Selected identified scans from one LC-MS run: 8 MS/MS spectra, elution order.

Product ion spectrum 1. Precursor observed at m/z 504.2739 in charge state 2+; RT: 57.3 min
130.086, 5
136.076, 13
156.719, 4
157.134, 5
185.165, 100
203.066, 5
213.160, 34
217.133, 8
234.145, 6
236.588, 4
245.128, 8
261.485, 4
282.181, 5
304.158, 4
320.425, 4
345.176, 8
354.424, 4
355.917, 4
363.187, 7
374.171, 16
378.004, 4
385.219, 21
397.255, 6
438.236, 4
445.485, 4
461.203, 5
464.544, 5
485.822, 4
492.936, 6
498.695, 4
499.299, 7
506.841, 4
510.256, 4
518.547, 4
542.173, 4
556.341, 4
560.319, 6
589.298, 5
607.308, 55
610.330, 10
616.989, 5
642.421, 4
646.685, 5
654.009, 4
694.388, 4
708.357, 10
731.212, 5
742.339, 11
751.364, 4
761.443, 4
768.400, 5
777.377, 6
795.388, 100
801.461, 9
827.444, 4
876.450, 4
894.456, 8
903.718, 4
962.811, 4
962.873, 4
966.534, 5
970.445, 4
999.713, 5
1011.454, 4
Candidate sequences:
  LVSTPFESK 99%
Error: -0.3 ppm
Interpreted peaks:
130.086, 5 "y1-NH3"
136.076, 13 "none"
156.719, 4 "none"
157.134, 5 "none"
185.165, 100 "a2"
203.066, 5 "none"
213.160, 34 "b2"
217.133, 8 "internal-PF-CO"
234.145, 6 "y2"
236.588, 4 "none"
245.128, 8 "internal-PF"
261.485, 4 "none"
282.181, 5 "b3-H2O"
304.158, 4 "y5 2+"
320.425, 4 "none"
345.176, 8 "y3-H2O"
354.424, 4 "none"
355.917, 4 "none"
363.187, 7 "y3"
374.171, 16 "internal-PFE"
378.004, 4 "none"
385.219, 21 "none"
397.255, 6 "none"
438.236, 4 "none"
445.485, 4 "none"
461.203, 5 "internal-PFES"
464.544, 5 "none"
485.822, 4 "none"
492.936, 6 "none"
498.695, 4 "none"
499.299, 7 "none"
506.841, 4 "none"
510.256, 4 "y4"
518.547, 4 "none"
542.173, 4 "none"
556.341, 4 "none"
560.319, 6 "none"
589.298, 5 "y5-H2O"
607.308, 55 "y5"
610.330, 10 "none"
616.989, 5 "none"
642.421, 4 "none"
646.685, 5 "none"
654.009, 4 "none"
694.388, 4 "none"
708.357, 10 "y6"
731.212, 5 "none"
742.339, 11 "none"
751.364, 4 "none"
761.443, 4 "none"
768.400, 5 "none"
777.377, 6 "y7-H2O"
795.388, 100 "y7"
801.461, 9 "none"
827.444, 4 "none"
876.450, 4 "y8-H2O"
894.456, 8 "y8"
903.718, 4 "none"
962.811, 4 "none"
962.873, 4 "none"
966.534, 5 "none"
970.445, 4 "none"
999.713, 5 "none"
1011.454, 4 "none"

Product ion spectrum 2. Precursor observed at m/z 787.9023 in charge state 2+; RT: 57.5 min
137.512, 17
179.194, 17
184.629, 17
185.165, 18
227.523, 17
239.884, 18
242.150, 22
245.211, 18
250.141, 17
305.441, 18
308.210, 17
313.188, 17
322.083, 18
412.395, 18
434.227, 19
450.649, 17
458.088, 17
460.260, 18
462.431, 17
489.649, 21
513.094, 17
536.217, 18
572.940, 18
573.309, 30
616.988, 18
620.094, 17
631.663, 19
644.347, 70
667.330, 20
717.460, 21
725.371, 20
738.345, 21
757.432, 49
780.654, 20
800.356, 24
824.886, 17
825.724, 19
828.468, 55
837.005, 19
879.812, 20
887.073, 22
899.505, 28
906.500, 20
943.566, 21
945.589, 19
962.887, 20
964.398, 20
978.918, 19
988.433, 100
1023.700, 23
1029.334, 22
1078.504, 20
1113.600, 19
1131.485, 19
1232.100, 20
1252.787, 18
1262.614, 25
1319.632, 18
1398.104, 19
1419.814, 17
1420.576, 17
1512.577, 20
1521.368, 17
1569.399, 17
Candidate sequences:
  GLAATDM[Oxidation]AALAAQQAR 90%
Error: +1.1 ppm
Interpreted peaks:
137.512, 17 "none"
179.194, 17 "none"
184.629, 17 "none"
185.165, 18 "none"
227.523, 17 "none"
239.884, 18 "none"
242.150, 22 "b3"
245.211, 18 "none"
250.141, 17 "none"
305.441, 18 "none"
308.210, 17 "none"
313.188, 17 "b4"
322.083, 18 "none"
412.395, 18 "none"
434.227, 19 "none"
450.649, 17 "none"
458.088, 17 "none"
460.260, 18 "none"
462.431, 17 "none"
489.649, 21 "none"
513.094, 17 "none"
536.217, 18 "none"
572.940, 18 "none"
573.309, 30 "y5"
616.988, 18 "none"
620.094, 17 "none"
631.663, 19 "none"
644.347, 70 "y6"
667.330, 20 "y13 2+"
717.460, 21 "none"
725.371, 20 "none"
738.345, 21 "none"
757.432, 49 "y7"
780.654, 20 "none"
800.356, 24 "b9-H2O"
824.886, 17 "none"
825.724, 19 "none"
828.468, 55 "y8"
837.005, 19 "none"
879.812, 20 "none"
887.073, 22 "none"
899.505, 28 "y9"
906.500, 20 "none"
943.566, 21 "none"
945.589, 19 "none"
962.887, 20 "none"
964.398, 20 "none"
978.918, 19 "none"
988.433, 100 "none"
1023.700, 23 "none"
1029.334, 22 "none"
1078.504, 20 "none"
1113.600, 19 "none"
1131.485, 19 "none"
1232.100, 20 "none"
1252.787, 18 "none"
1262.614, 25 "y12"
1319.632, 18 "none"
1398.104, 19 "none"
1419.814, 17 "none"
1420.576, 17 "none"
1512.577, 20 "none"
1521.368, 17 "none"
1569.399, 17 "none"

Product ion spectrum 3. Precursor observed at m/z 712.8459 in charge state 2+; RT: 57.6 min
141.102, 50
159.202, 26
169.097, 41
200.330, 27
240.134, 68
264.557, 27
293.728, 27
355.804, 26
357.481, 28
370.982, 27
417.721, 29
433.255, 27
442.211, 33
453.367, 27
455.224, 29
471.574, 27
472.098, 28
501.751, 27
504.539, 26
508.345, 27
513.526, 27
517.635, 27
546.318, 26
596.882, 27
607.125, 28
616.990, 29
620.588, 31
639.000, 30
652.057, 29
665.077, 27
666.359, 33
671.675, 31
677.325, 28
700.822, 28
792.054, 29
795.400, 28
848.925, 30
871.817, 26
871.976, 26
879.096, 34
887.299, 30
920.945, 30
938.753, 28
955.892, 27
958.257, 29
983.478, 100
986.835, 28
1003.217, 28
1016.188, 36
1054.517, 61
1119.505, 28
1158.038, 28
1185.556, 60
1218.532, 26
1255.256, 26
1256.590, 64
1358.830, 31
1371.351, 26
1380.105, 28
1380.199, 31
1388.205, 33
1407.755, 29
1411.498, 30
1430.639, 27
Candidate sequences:
  APAMASTELTYNR 99%
Error: +0.5 ppm
Interpreted peaks:
141.102, 50 "a2"
159.202, 26 "none"
169.097, 41 "b2"
200.330, 27 "none"
240.134, 68 "b3"
264.557, 27 "none"
293.728, 27 "none"
355.804, 26 "none"
357.481, 28 "none"
370.982, 27 "none"
417.721, 29 "none"
433.255, 27 "none"
442.211, 33 "b5"
453.367, 27 "none"
455.224, 29 "none"
471.574, 27 "none"
472.098, 28 "none"
501.751, 27 "none"
504.539, 26 "none"
508.345, 27 "none"
513.526, 27 "none"
517.635, 27 "none"
546.318, 26 "none"
596.882, 27 "none"
607.125, 28 "none"
616.990, 29 "none"
620.588, 31 "none"
639.000, 30 "none"
652.057, 29 "none"
665.077, 27 "none"
666.359, 33 "y5"
671.675, 31 "none"
677.325, 28 "y12 2+"
700.822, 28 "none"
792.054, 29 "none"
795.400, 28 "y6"
848.925, 30 "none"
871.817, 26 "none"
871.976, 26 "none"
879.096, 34 "none"
887.299, 30 "none"
920.945, 30 "none"
938.753, 28 "none"
955.892, 27 "none"
958.257, 29 "none"
983.478, 100 "y8"
986.835, 28 "none"
1003.217, 28 "none"
1016.188, 36 "none"
1054.517, 61 "y9"
1119.505, 28 "none"
1158.038, 28 "none"
1185.556, 60 "y10"
1218.532, 26 "none"
1255.256, 26 "none"
1256.590, 64 "y11"
1358.830, 31 "none"
1371.351, 26 "none"
1380.105, 28 "none"
1380.199, 31 "none"
1388.205, 33 "none"
1407.755, 29 "none"
1411.498, 30 "none"
1430.639, 27 "none"

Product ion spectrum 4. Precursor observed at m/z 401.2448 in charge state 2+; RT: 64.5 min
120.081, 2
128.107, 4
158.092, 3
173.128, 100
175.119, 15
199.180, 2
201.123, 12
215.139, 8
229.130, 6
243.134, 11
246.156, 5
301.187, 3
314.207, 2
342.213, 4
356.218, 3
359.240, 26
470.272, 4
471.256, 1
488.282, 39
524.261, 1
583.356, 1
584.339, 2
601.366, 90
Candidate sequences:
  SIIELAR 99%
Error: -0.7 ppm
Interpreted peaks:
120.081, 2 "none"
128.107, 4 "none"
158.092, 3 "y1-NH3"
173.128, 100 "a2"
175.119, 15 "y1"
199.180, 2 "none"
201.123, 12 "b2"
215.139, 8 "internal-IE-CO"
229.130, 6 "y2-NH3"
243.134, 11 "internal-IE"
246.156, 5 "y2"
301.187, 3 "y5 2+"
314.207, 2 "b3"
342.213, 4 "y3-NH3"
356.218, 3 "internal-IIE"
359.240, 26 "y3"
470.272, 4 "y4-H2O"
471.256, 1 "y4-NH3"
488.282, 39 "y4"
524.261, 1 "none"
583.356, 1 "y5-H2O"
584.339, 2 "y5-NH3"
601.366, 90 "y5"

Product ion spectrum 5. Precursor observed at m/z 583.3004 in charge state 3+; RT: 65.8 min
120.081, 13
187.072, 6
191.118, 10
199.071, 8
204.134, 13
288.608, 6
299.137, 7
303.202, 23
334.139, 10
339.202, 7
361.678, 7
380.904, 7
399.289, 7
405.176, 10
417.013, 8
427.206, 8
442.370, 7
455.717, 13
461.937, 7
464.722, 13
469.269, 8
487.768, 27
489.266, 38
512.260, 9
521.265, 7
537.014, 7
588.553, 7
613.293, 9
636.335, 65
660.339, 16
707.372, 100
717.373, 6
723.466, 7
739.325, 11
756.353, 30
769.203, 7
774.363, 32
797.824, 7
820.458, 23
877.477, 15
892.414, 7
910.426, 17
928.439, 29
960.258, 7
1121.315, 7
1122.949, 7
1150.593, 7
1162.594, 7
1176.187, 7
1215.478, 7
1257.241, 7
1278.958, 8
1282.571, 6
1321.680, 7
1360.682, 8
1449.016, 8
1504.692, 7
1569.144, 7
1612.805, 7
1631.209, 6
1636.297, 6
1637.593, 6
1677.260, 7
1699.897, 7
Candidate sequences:
  ESVKSENPGIAFGEVGK 99%
Error: +0.3 ppm
Interpreted peaks:
120.081, 13 "imm. F"
187.072, 6 "internal-GE"
191.118, 10 "none"
199.071, 8 "b2-H2O"
204.134, 13 "y2"
288.608, 6 "none"
299.137, 7 "none"
303.202, 23 "y3"
334.139, 10 "internal-FGE"
339.202, 7 "internal-PGIA"
361.678, 7 "none"
380.904, 7 "none"
399.289, 7 "none"
405.176, 10 "internal-AFGE"
417.013, 8 "none"
427.206, 8 "b8-H2O 2+"
442.370, 7 "none"
455.717, 13 "b9-H2O 2+"
461.937, 7 "none"
464.722, 13 "b9 2+"
469.269, 8 "none"
487.768, 27 "y10 2+"
489.266, 38 "y5"
512.260, 9 "b10-H2O 2+"
521.265, 7 "b10 2+"
537.014, 7 "none"
588.553, 7 "none"
613.293, 9 "none"
636.335, 65 "y6"
660.339, 16 "none"
707.372, 100 "y7"
717.373, 6 "none"
723.466, 7 "none"
739.325, 11 "none"
756.353, 30 "b7-H2O"
769.203, 7 "none"
774.363, 32 "b7"
797.824, 7 "none"
820.458, 23 "y8"
877.477, 15 "y9"
892.414, 7 "none"
910.426, 17 "b9-H2O"
928.439, 29 "b9"
960.258, 7 "none"
1121.315, 7 "none"
1122.949, 7 "none"
1150.593, 7 "none"
1162.594, 7 "none"
1176.187, 7 "none"
1215.478, 7 "none"
1257.241, 7 "none"
1278.958, 8 "none"
1282.571, 6 "none"
1321.680, 7 "none"
1360.682, 8 "none"
1449.016, 8 "none"
1504.692, 7 "none"
1569.144, 7 "none"
1612.805, 7 "none"
1631.209, 6 "none"
1636.297, 6 "none"
1637.593, 6 "none"
1677.260, 7 "none"
1699.897, 7 "none"

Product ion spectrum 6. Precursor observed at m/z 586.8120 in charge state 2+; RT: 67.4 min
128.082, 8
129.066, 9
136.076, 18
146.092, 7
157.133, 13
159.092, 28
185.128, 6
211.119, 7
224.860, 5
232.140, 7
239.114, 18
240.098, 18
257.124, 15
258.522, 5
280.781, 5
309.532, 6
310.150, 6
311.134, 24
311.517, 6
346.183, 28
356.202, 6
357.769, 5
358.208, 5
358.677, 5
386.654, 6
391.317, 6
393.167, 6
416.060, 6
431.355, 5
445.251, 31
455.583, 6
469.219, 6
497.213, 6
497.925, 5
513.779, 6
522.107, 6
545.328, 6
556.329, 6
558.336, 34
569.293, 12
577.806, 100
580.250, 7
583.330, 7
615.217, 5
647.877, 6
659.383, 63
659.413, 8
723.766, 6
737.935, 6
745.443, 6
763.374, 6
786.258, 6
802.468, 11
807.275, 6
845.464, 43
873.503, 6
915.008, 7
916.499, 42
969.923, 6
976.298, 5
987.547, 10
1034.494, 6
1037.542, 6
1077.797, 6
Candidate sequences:
  QQAWTIVGGGR 99%
Error: -0.3 ppm
Interpreted peaks:
128.082, 8 "none"
129.066, 9 "none"
136.076, 18 "none"
146.092, 7 "none"
157.133, 13 "none"
159.092, 28 "imm. W"
185.128, 6 "none"
211.119, 7 "none"
224.860, 5 "none"
232.140, 7 "y2"
239.114, 18 "b2-H2O"
240.098, 18 "b2-NH3"
257.124, 15 "b2"
258.522, 5 "none"
280.781, 5 "none"
309.532, 6 "none"
310.150, 6 "b3-H2O"
311.134, 24 "b3-NH3"
311.517, 6 "none"
346.183, 28 "y4"
356.202, 6 "none"
357.769, 5 "none"
358.208, 5 "none"
358.677, 5 "none"
386.654, 6 "none"
391.317, 6 "none"
393.167, 6 "none"
416.060, 6 "none"
431.355, 5 "none"
445.251, 31 "y5"
455.583, 6 "none"
469.219, 6 "none"
497.213, 6 "b4-NH3"
497.925, 5 "none"
513.779, 6 "y10-H2O 2+"
522.107, 6 "none"
545.328, 6 "none"
556.329, 6 "none"
558.336, 34 "y6"
569.293, 12 "none"
577.806, 100 "precursor-H2O 2+"
580.250, 7 "none"
583.330, 7 "none"
615.217, 5 "none"
647.877, 6 "none"
659.383, 63 "y7"
659.413, 8 "none"
723.766, 6 "none"
737.935, 6 "none"
745.443, 6 "none"
763.374, 6 "none"
786.258, 6 "none"
802.468, 11 "none"
807.275, 6 "none"
845.464, 43 "y8"
873.503, 6 "none"
915.008, 7 "none"
916.499, 42 "y9"
969.923, 6 "none"
976.298, 5 "none"
987.547, 10 "none"
1034.494, 6 "none"
1037.542, 6 "none"
1077.797, 6 "none"

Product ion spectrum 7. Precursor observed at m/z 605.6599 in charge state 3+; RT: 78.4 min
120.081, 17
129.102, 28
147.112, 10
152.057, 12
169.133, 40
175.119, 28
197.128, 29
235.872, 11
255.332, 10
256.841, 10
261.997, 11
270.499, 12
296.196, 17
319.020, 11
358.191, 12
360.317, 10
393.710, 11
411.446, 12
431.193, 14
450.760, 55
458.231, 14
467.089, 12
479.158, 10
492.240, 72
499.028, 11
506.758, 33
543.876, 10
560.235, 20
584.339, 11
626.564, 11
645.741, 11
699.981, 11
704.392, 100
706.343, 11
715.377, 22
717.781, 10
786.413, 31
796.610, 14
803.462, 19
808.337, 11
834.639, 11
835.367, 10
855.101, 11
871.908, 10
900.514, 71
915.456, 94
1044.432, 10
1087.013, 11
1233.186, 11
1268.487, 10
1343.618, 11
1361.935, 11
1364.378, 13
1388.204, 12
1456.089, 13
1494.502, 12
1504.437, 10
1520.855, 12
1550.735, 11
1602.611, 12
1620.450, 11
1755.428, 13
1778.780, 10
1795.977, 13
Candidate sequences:
  VGAKPDFAEPVVLTTDR 90%
Error: +0.3 ppm
Interpreted peaks:
120.081, 17 "imm. F"
129.102, 28 "a2"
147.112, 10 "none"
152.057, 12 "none"
169.133, 40 "internal-PV-CO"
175.119, 28 "y1"
197.128, 29 "internal-PV"
235.872, 11 "none"
255.332, 10 "none"
256.841, 10 "none"
261.997, 11 "none"
270.499, 12 "none"
296.196, 17 "internal-PVV"
319.020, 11 "none"
358.191, 12 "b7 2+"
360.317, 10 "none"
393.710, 11 "b8 2+"
411.446, 12 "none"
431.193, 14 "internal-PDFA"
450.760, 55 "y8 2+"
458.231, 14 "b9 2+"
467.089, 12 "none"
479.158, 10 "none"
492.240, 72 "y4"
499.028, 11 "none"
506.758, 33 "b10 2+"
543.876, 10 "none"
560.235, 20 "internal-PDFAE"
584.339, 11 "none"
626.564, 11 "none"
645.741, 11 "none"
699.981, 11 "none"
704.392, 100 "y6"
706.343, 11 "none"
715.377, 22 "b7"
717.781, 10 "none"
786.413, 31 "b8"
796.610, 14 "none"
803.462, 19 "y7"
808.337, 11 "none"
834.639, 11 "none"
835.367, 10 "none"
855.101, 11 "none"
871.908, 10 "none"
900.514, 71 "y8"
915.456, 94 "b9"
1044.432, 10 "none"
1087.013, 11 "none"
1233.186, 11 "none"
1268.487, 10 "none"
1343.618, 11 "none"
1361.935, 11 "none"
1364.378, 13 "none"
1388.204, 12 "none"
1456.089, 13 "none"
1494.502, 12 "none"
1504.437, 10 "none"
1520.855, 12 "none"
1550.735, 11 "none"
1602.611, 12 "none"
1620.450, 11 "none"
1755.428, 13 "none"
1778.780, 10 "none"
1795.977, 13 "none"

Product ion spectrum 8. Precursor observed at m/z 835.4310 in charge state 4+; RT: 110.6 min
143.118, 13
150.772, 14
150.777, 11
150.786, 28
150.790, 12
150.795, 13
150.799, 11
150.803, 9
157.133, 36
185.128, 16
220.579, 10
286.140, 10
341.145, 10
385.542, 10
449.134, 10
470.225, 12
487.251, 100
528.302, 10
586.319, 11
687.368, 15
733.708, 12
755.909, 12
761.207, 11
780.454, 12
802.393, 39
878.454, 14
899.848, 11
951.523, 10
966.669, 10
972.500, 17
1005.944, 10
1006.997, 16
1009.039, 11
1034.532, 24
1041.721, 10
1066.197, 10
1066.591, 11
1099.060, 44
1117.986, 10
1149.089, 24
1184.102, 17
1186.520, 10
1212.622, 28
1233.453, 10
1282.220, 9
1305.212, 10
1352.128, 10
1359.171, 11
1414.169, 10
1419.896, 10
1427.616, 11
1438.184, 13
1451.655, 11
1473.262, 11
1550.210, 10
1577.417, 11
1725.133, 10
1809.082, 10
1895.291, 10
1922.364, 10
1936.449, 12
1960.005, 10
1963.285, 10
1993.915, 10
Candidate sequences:
  AIETGWLHPTLNQHNLIEEVAGIDTVPNEK 90%
Error: +0.2 ppm
Interpreted peaks:
143.118, 13 "none"
150.772, 14 "none"
150.777, 11 "none"
150.786, 28 "none"
150.790, 12 "none"
150.795, 13 "none"
150.799, 11 "none"
150.803, 9 "none"
157.133, 36 "a2"
185.128, 16 "b2"
220.579, 10 "none"
286.140, 10 "internal-GID"
341.145, 10 "internal-PNE"
385.542, 10 "none"
449.134, 10 "none"
470.225, 12 "y4-NH3"
487.251, 100 "y4"
528.302, 10 "none"
586.319, 11 "y5"
687.368, 15 "y6"
733.708, 12 "none"
755.909, 12 "none"
761.207, 11 "none"
780.454, 12 "none"
802.393, 39 "y7"
878.454, 14 "none"
899.848, 11 "none"
951.523, 10 "none"
966.669, 10 "none"
972.500, 17 "y9"
1005.944, 10 "none"
1006.997, 16 "none"
1009.039, 11 "none"
1034.532, 24 "b18 2+"
1041.721, 10 "none"
1066.197, 10 "none"
1066.591, 11 "none"
1099.060, 44 "b19 2+"
1117.986, 10 "none"
1149.089, 24 "none"
1184.102, 17 "b21 2+"
1186.520, 10 "none"
1212.622, 28 "b22 2+"
1233.453, 10 "none"
1282.220, 9 "none"
1305.212, 10 "none"
1352.128, 10 "none"
1359.171, 11 "none"
1414.169, 10 "none"
1419.896, 10 "none"
1427.616, 11 "none"
1438.184, 13 "none"
1451.655, 11 "none"
1473.262, 11 "none"
1550.210, 10 "none"
1577.417, 11 "none"
1725.133, 10 "none"
1809.082, 10 "none"
1895.291, 10 "none"
1922.364, 10 "none"
1936.449, 12 "none"
1960.005, 10 "none"
1963.285, 10 "none"
1993.915, 10 "none"

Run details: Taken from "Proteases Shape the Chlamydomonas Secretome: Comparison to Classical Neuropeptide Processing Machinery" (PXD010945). Taxon: Chlamydomonas reinhardtii. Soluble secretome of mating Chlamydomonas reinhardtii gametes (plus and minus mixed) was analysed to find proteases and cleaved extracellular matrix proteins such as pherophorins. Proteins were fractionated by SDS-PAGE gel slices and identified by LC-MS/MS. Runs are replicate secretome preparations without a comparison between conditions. Experimental condition: material: soluble secretome of mating gametes; extract: SDS-PAGE gel slice, tryptic digest. Peptides were produced with trypsin as the protease. The experiment used Orbitrap Fusion as its mass spectrometer.